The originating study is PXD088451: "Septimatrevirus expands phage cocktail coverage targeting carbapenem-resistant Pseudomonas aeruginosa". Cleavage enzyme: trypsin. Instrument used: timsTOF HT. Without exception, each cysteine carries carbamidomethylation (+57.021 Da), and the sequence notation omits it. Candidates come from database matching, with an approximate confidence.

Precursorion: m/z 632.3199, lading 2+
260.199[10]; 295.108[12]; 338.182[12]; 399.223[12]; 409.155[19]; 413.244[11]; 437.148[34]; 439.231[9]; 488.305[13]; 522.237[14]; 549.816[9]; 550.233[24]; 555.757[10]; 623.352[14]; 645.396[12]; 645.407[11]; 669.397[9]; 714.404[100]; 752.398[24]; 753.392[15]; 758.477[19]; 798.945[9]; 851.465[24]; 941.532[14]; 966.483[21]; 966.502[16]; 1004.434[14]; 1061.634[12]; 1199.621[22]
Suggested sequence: [Formyl]-MYNIPELDIK [strong, 85%]
Formula: C57H90N12O18S
Precursor mass error: +2.8 ppm
Bond coverage: 5 of 9
Measured neutral mass: 1262.625 Da
Assignments: y2 260.20; a2 295.11; a3 409.16; b3 437.15; y4 488.31; a4 522.24; b4 550.23; y6 714.40; y8 941.53; b8 1004.43